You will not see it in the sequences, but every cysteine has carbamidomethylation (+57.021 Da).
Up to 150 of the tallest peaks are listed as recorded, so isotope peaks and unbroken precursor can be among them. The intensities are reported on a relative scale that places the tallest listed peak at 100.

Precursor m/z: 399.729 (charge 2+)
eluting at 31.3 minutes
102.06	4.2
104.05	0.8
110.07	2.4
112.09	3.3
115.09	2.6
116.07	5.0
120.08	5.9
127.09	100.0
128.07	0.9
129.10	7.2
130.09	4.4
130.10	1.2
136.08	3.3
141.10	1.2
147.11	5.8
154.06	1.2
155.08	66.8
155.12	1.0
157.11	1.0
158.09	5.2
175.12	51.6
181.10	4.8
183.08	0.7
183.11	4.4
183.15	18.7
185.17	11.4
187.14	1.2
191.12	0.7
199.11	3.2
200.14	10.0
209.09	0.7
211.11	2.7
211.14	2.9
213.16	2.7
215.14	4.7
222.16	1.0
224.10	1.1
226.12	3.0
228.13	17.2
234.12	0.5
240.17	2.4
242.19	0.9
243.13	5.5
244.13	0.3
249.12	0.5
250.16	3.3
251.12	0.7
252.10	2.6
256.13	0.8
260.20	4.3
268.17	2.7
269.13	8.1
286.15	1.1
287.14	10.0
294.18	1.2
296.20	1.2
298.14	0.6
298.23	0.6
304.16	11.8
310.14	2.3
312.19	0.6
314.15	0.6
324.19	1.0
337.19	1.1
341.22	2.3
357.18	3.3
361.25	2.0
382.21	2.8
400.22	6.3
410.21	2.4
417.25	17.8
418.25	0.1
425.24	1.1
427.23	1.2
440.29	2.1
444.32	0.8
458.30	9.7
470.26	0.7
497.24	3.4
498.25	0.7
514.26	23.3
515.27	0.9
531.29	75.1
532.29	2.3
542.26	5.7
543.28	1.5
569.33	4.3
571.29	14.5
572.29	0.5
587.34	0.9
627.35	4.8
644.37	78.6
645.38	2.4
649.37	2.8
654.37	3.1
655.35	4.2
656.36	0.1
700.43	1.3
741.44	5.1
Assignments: 175.12 y(1), 304.16 y(2), 417.25 y(3), 644.37 y(5), 741.44 y(6), 155.08 b(2), 269.13 b(3), 382.21 b(4), 157.11 y(1)-H2O, 158.09 y(1)-NH3, 286.15 y(2)-H2O, 287.14 y(2)-NH3, 627.35 y(5)-NH3, 251.12 b(3)-H2O, 252.10 b(3)-NH3, 127.09 a(2), 200.14 internal NL-CO, 215.14 internal IE-CO, 228.13 internal NL, 243.13 internal IE, 341.22 internal NLI, 470.26 internal NLIE, 102.06 imm(E), 112.09 imm(R-NH3), 418.25 y(3) iso1, 645.38 y(5) iso1
Assignment: GPNLIER
Match confidence: moderate
Neutral mass: 797.443 Da

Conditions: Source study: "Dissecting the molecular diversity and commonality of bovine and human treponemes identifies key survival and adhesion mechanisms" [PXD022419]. Experimental condition: material: cell pellet. The proteins underwent trypsin digestion. The data come from Q Exactive.